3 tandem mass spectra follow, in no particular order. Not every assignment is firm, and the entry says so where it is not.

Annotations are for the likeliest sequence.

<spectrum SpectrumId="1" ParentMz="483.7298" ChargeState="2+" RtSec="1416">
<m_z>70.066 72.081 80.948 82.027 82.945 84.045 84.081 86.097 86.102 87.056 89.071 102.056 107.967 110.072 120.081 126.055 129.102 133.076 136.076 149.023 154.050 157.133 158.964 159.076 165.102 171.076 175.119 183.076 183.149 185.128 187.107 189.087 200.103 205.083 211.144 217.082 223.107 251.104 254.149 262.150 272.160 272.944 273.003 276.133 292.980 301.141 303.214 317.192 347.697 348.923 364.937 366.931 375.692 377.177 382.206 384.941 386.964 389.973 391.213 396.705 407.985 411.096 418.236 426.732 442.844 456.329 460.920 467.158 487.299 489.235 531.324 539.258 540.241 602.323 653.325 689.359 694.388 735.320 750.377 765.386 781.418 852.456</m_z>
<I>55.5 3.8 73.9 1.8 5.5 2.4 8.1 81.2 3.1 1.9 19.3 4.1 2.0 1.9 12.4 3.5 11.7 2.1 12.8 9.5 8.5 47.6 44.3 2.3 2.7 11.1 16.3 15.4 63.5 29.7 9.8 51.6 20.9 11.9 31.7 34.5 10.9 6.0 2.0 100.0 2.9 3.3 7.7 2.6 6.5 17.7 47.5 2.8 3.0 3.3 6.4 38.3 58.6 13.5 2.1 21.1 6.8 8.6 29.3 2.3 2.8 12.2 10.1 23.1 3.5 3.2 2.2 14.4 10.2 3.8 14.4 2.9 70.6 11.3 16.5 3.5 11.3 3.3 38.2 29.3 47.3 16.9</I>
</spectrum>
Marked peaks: {"Imm-P": 70.07, "Imm-E-H2O": 84.05, "Imm-L/I": 86.10, "Imm-E": 102.06, "Imm-Y": 136.08, "y1": 175.12, "a2": 189.09, "b2": 217.08, "y2": 262.15, "y6^2": 375.69, "y3": 377.18, "PIYN(+0.98) internal": 489.24, "y4": 540.24, "y5": 653.33, "y6": 750.38}
Suggested sequence: SEPIYN(+0.98)SR
Chance of being right: 99%
Mass error: -0.4 ppm

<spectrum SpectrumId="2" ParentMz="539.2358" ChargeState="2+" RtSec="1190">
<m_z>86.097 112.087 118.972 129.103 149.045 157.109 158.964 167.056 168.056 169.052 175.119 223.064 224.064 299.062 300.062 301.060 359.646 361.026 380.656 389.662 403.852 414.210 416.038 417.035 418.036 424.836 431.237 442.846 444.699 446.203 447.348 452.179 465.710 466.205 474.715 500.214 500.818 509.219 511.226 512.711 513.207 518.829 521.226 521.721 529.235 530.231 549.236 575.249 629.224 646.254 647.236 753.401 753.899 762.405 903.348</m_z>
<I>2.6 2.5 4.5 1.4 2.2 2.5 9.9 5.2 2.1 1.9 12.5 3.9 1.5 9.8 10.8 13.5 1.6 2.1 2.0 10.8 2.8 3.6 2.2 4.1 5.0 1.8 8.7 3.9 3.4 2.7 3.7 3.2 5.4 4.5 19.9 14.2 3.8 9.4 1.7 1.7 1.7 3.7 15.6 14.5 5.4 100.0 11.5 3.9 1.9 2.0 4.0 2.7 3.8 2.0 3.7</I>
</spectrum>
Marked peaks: no assignments
Suggested sequence: not identified

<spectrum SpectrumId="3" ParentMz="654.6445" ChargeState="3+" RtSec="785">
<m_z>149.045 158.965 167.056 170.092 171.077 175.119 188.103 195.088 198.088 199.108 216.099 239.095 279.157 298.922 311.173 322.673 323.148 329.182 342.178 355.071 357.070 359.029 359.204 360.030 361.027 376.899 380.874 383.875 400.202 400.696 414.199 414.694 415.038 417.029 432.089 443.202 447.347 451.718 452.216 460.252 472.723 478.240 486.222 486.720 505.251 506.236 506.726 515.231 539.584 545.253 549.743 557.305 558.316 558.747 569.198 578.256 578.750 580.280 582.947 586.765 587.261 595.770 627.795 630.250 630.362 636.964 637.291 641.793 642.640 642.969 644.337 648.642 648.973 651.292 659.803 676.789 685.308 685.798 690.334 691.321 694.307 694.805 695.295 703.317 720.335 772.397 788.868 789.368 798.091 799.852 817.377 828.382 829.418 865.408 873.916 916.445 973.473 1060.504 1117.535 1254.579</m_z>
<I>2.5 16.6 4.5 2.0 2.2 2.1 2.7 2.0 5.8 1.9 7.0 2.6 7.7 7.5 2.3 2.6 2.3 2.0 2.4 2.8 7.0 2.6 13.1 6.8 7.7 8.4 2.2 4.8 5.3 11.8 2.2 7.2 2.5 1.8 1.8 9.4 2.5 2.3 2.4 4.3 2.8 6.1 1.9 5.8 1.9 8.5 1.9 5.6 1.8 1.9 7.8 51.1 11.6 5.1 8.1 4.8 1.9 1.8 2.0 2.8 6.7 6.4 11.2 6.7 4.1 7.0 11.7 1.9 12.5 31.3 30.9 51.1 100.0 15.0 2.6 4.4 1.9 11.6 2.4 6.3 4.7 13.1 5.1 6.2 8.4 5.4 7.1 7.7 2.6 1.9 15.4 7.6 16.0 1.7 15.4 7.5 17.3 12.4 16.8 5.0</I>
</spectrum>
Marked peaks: no assignments
Suggested sequence: no reliable match

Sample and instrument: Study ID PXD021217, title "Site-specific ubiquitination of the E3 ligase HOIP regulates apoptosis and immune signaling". Organism(s): Homo sapiens. Digestion: trypsin. Fragmentation was carried out by HCD, with Q Exactive as the instrument.